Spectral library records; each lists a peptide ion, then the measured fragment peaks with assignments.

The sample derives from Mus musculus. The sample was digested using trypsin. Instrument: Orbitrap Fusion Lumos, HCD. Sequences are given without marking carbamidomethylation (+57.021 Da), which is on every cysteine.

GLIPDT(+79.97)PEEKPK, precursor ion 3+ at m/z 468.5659
(129.0932,92)
(129.1017,999) y1-H2O
(130.0859,172) y1-NH3
(136.0753,151)
(141.1017,93)
(143.1174,805) a2
(147.1124,300) y1
(159.0915,124)
(167.0809,77)
(171.1123,266) b2
(175.1185,212)
(178.2253,148)
(178.2418,152)
(181.0608,108)
(181.0954,176)
(183.1124,99)
(185.0912,171) internal PD-CO
(195.0742,86)
(195.1124,90)
(207.1122,118)
(213.0870,312) internal PD
(226.1167,110)
(226.1542,286) y2-H2O
(240.1327,227) internal EK-H2O
(244.1111,105)
(244.1651,465) y2
(258.1432,105) internal EK
(269.1267,84)
(275.2059,91)
(284.1947,101) b3
(296.1234,416)
(310.1406,86)
(341.2177,95)
(356.1441,181) internal PEE
(364.2057,196) y6(2+)
(366.1048,140)
(369.1787,110)
(372.2622,176) y3
(377.2123,95)
(394.1004,324) internal PDT(+79.97)
(394.6889,138)
(396.7133,135)
(405.7204,527) y7-H3PO4(2+)
(433.2171,95)
(451.7004,106)
(462.5801,100)
(463.2346,210) y8-H3PO4(2+)
(484.2374,255) internal PEEK
(501.3036,177) y4
(511.7605,533) y9-H3PO4(2+)
(551.7486,121) y9-H2O(2+)
(560.7505,489) y9(2+)
(573.2446,95)
(651.2695,96)
(664.3280,154)
(682.3188,105)
(709.3671,135)
(727.3998,639) y6
(777.5734,101)
(788.3749,130)
(801.4103,107)
(810.4376,176) y7-H3PO4
(925.4618,223) y8-H3PO4
(953.4643,125)
Est. probability: 99%

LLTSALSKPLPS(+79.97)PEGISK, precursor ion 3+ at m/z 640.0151
(157.0966,159)
(171.0760,100)
(175.1189,207)
(178.2343,153)
(183.1494,98) internal PL-CO
(185.0913,189)
(199.1069,100)
(199.1800,999) a2
(211.1442,113) internal PL
(215.1387,93) internal LT
(216.1339,390) y2-H2O
(227.1751,456) b2
(233.1647,230)
(234.1438,267) y2
(242.1140,263) internal TSA-H2O
(244.1653,170)
(260.1245,178) internal TSA
(261.1592,175)
(269.1252,97)
(280.1664,96)
(328.2248,101) b3
(355.1946,107)
(373.2095,96) internal LTSA
(404.2495,163) y4
(444.2566,270)
(447.7031,203) y8(2+)
(460.2365,90)
(542.2911,202)
(590.7993,96)
(600.9607,118)
(606.9702,129)
(611.3477,96) y12-H3PO4(2+)
(614.3398,181)
(630.3447,345) y6
(631.3403,109)
(649.8350,90)
(657.3643,126)
(660.3317,114) y12(2+)
(667.8842,101) y13-H3PO4(2+)
(671.3405,106)
(698.2897,99)
(703.4057,111) y14-H3PO4(2+)
(727.3543,150)
(740.8870,95)
(747.4238,152)
(752.3868,116) y14(2+)
(782.4179,166)
(795.9034,134) y15(2+)
(796.4178,597) y8-H3PO4
(797.4354,446) y16-H3PO4(2+)
(809.3659,106)
(845.4123,117)
(846.4260,270) y16(2+)
(858.4549,118)
(894.3983,295) y8
(898.4377,126)
(903.4815,115)
(916.4446,103)
(930.4828,112)
(943.3834,120)
(1006.5530,739) y10-H3PO4
(1104.5292,582) y10
(1221.6720,148) y12-H3PO4
(1836.0665,108)
Est. probability: 99%